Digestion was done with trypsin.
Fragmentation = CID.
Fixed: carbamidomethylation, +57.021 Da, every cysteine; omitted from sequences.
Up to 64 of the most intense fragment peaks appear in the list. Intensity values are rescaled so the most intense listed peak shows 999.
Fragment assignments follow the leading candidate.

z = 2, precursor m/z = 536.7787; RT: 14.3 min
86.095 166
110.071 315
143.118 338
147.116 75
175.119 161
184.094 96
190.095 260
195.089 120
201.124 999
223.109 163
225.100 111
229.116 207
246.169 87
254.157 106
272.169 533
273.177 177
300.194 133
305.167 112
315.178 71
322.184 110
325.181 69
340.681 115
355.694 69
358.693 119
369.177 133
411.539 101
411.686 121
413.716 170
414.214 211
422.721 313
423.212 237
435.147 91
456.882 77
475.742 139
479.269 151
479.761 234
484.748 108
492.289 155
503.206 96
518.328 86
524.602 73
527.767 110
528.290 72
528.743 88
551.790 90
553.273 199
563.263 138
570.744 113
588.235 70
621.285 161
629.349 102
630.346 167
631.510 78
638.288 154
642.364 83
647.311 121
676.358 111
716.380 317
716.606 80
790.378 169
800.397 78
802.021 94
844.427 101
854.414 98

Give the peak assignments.
175.119: y1; 322.184: y2; 492.289: y4; 629.349: y5; 315.178: y5 2+; 716.380: y6; 358.693: y6 2+; 844.427: y7; 422.721: y7 2+; 479.269: y8 2+; 229.116: b2; 638.288: b6; 413.716: y7-H2O 2+; 414.214: y7-NH3 2+; 563.263: b5-H2O; 201.124: a2; 527.767: precursor-H2O 2+; 86.095: Imm-L/I; 110.071: Imm-H

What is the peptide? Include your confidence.
DIQSHGIFR [almost certain]

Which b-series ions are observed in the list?
b2 and b6.